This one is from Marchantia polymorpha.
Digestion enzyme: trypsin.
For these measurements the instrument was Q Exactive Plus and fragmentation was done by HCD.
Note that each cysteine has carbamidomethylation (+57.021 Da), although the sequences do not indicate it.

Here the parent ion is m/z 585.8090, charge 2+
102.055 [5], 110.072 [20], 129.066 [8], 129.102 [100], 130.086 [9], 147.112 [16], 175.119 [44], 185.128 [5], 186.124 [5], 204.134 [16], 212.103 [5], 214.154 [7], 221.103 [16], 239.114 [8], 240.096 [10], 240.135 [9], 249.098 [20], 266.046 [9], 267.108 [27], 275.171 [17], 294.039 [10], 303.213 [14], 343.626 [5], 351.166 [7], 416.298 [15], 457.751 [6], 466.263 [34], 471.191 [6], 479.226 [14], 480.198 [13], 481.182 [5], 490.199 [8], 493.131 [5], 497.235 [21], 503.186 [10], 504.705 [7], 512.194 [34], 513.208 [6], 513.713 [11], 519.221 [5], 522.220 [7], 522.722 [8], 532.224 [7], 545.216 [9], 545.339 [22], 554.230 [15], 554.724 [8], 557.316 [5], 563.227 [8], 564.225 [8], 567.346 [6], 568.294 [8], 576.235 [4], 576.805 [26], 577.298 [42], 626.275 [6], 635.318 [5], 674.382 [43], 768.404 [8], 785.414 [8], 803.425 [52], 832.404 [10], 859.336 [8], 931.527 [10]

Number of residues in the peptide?
Number of residues: 9.

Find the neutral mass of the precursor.
Neutral mass = 2 × (m/z − 1.00728) = 1169.603 Da.

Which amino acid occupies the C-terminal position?
R, that is, arginine.

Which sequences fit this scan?
[Gln->pyro-Glu]-QQKEEELKR - 0.99

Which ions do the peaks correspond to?
* 102.055 = imm. E
* 175.119 = y1
* 212.103 = a2
* 240.096 = b2
* 303.213 = y2
* 351.166 = b3-NH3
* 416.298 = y3
* 457.751 = y7-NH3^2
* 466.263 = y7^2
* 479.226 = b4-H2O
* 497.235 = b4
* 545.339 = y4
* 576.805 = prec-H2O^2
* 577.298 = prec-NH3^2
* 626.275 = b5
* 674.382 = y5
* 785.414 = y6-H2O
* 803.425 = y6
* 931.527 = y7

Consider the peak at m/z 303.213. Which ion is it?
What appears at m/z 303.213 is y2, namely the last 2 residues (KR), charge 1+.